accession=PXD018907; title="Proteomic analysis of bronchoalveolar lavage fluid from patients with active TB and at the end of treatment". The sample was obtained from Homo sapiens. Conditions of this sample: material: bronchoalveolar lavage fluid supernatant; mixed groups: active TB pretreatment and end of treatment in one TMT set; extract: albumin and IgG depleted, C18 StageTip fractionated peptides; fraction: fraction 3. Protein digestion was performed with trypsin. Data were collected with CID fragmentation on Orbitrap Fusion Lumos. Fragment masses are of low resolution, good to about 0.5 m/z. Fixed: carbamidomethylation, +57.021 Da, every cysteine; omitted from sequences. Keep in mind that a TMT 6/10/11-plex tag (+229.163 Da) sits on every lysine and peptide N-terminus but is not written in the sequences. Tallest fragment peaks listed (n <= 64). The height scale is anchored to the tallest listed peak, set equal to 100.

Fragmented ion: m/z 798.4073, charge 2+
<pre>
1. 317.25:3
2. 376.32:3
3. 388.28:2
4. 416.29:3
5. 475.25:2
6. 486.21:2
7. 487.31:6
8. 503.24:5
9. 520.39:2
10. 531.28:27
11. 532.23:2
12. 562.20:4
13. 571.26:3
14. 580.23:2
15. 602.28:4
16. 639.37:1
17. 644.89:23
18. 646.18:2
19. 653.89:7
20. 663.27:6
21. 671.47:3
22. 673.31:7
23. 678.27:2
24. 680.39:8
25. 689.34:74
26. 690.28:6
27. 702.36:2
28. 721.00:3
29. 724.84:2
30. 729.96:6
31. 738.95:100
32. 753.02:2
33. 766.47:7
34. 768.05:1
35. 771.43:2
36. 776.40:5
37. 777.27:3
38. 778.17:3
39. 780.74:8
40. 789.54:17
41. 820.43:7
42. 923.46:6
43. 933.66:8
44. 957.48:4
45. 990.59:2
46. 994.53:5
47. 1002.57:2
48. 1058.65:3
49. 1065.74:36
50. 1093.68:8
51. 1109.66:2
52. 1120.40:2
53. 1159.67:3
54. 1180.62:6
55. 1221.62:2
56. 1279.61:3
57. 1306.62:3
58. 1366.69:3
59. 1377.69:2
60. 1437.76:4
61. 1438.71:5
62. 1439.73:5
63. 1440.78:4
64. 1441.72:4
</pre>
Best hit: SVDAAFICPGSSR (99%)
Calculated monoisotopic mass: 1594.7976 Da | Mass error: +1.5 ppm | Bond coverage: 8 of 12 | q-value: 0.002 | Source protein: Hemopexin (HPX, P02790) | Residues the ladder does not order: P9-R13
Explained peaks: y10 1065.74; b3 531.28; prec-H2O++ 789.54; b8 1093.68; b7 933.66; b6 820.43; b5 673.31; y11 1180.62; y8 923.46; y6 663.27; y9 994.53; y7 776.40; b4 602.28; y12 1279.61; b1 317.25; b2 416.29; y7 13C 777.27; y5-NH3 486.21; b3 13C 532.23